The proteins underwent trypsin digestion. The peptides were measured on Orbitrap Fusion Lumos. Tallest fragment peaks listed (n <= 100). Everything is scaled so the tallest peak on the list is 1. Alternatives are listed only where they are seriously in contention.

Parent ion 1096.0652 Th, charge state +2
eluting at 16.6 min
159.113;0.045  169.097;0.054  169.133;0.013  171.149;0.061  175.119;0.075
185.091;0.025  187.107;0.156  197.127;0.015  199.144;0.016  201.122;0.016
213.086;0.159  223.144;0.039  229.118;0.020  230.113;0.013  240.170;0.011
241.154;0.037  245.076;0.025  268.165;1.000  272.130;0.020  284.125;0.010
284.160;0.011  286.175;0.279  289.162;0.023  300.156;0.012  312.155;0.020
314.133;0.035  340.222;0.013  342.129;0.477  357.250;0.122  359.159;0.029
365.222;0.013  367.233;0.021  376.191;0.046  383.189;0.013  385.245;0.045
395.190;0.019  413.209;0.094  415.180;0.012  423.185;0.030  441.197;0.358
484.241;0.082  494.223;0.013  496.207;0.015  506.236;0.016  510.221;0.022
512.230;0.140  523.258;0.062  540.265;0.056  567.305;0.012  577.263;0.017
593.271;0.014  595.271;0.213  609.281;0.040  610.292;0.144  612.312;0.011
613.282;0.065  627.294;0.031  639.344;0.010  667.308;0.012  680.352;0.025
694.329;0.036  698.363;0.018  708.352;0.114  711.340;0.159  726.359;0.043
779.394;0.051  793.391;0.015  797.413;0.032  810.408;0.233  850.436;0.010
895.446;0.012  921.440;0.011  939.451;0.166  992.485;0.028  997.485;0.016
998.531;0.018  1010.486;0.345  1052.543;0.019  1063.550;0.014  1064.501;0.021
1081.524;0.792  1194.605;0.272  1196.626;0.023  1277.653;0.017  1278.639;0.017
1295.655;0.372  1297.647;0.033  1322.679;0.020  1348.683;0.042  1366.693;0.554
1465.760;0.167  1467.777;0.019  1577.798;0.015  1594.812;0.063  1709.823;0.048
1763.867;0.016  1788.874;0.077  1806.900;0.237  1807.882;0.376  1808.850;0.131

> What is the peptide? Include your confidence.
VSVVPDEVATIAAEVTSFSNR
Confidence: 0.99

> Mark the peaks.
175.119,y1+
289.162,y2+
376.191,y3+
523.258,y4+
610.292,y5+
711.340,y6+
810.408,y7+
939.451,y8+
1010.486,y9+
1081.524,y10+
1194.605,y11+
1295.655,y12+
1366.693,y13+
1465.760,y14+
1594.812,y15+
1709.823,y16+
1806.900,y17+
187.107,b2+
286.175,b3+
385.245,b4+
726.359,b7+
506.236,y4-NH3+
593.271,y5-NH3+
921.440,y8-H2O+
992.485,y9-H2O+
1064.501,y10-NH3+
1277.653,y12-H2O+
1278.639,y12-NH3+
1348.683,y13-H2O+
1788.874,y17-H2O+
169.097,b2-H2O+
268.165,b3-H2O+
367.233,b4-H2O+
708.352,b7-H2O+
159.113,a2+
357.250,a4+
169.133,internal-VP-CO
171.149,internal-VV-CO
185.091,internal-PD-CO
197.127,internal-VP
199.144,internal-VV
201.122,internal-VT
213.086,internal-PD
229.118,internal-EV
245.076,internal-DE
300.156,internal-EVA
312.155,internal-VPD
342.129,internal-PDE
415.180,internal-DEVA
423.185,internal-TSFS
441.197,internal-VPDE
512.230,internal-PDEVA
613.282,internal-PDEVAT

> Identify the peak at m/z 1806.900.
m/z 1806.900 represents y17+, namely the last 17 residues (PDEVATIAAEVTSFSNR), charge 1+.

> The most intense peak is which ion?
The peak at m/z 268.165 is b3-H2O+: the first 3 residues (VSV), charge 1+ after loss of water.